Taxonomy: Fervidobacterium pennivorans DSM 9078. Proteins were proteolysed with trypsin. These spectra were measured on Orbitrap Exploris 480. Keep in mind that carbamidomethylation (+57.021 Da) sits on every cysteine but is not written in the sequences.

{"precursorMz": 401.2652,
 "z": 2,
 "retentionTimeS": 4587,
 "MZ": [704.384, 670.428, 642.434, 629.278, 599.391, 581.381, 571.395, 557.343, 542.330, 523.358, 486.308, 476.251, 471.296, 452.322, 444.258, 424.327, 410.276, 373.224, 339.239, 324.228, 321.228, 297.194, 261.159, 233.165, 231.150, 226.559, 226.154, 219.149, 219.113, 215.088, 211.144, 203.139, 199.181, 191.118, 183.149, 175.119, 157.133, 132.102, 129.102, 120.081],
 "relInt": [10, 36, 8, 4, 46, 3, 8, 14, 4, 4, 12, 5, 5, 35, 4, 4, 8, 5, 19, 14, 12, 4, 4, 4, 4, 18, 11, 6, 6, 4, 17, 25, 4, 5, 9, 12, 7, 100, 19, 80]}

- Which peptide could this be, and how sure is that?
  KPIIFAL, 0.95

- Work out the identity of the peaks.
  132.102 (y1), 120.081 (imm(F)), 599.391 (b5), 670.428 (b6), 452.322 (b4), 203.139 (y2), 339.239 (b3), 211.144 (internal PI), 324.228 (internal PII), 321.228 (b3-H2O), 226.154 (b2), 183.149 (internal PI-CO), 642.434 (a6), 571.395 (a5), 219.113 (internal FA), 471.296 (internal PIIF), 191.118 (internal FA-CO), 261.159 (internal IF), 424.327 (a4), 542.330 (internal PIIFA), 233.165 (internal IF-CO), 581.381 (b5-H2O)

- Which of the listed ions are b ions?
  b2, b3, b4, b5 and b6.

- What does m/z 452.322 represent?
  The ion b4 accounts for m/z 452.322: the first 4 residues (KPII), charge 1+.